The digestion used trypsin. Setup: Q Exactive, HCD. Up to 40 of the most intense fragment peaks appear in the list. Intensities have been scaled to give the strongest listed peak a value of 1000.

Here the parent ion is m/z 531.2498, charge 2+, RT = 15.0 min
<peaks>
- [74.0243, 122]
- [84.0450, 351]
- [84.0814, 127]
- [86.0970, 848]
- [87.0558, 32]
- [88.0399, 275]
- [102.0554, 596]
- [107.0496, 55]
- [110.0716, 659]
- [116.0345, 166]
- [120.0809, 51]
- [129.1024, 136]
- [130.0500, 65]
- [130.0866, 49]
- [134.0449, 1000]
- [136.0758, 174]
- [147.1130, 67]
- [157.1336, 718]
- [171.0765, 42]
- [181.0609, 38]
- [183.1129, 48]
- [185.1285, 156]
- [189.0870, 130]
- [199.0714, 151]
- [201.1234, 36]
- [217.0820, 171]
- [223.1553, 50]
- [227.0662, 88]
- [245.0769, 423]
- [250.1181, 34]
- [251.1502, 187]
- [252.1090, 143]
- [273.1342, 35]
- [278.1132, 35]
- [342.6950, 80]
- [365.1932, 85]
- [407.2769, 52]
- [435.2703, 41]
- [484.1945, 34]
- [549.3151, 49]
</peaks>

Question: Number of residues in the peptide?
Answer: Residues: 9.

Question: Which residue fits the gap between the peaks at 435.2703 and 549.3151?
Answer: The gap amounts to 114.0448; the matching residue is asparagine (N) at residue mass 114.0429.

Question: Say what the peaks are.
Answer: 134.0449 y1 | 185.1285 b2 | 435.2703 b4 | 549.3151 b5 | 116.0345 y1-H2O | 245.0769 y2-H2O | 157.1336 a2 | 407.2769 a4 | 189.0870 int. SE-CO | 199.0714 int. SE-H2O | 217.0820 int. SE | 223.1553 int. LH-CO | 250.1181 int. NY-CO | 251.1502 int. LH | 252.1090 int. HN | 278.1132 int. NY | 365.1932 int. LHN | 84.0450 imm E-H2O | 86.0970 imm L/I | 87.0558 imm N | 88.0399 imm D | 102.0554 imm E | 110.0716 imm H | 136.0758 imm Y

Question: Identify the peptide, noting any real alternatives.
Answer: AILHNYSED
ID confidence: very likely, 95%
Could also be: none

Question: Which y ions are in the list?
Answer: y1.

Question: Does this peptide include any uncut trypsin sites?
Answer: No site was missed.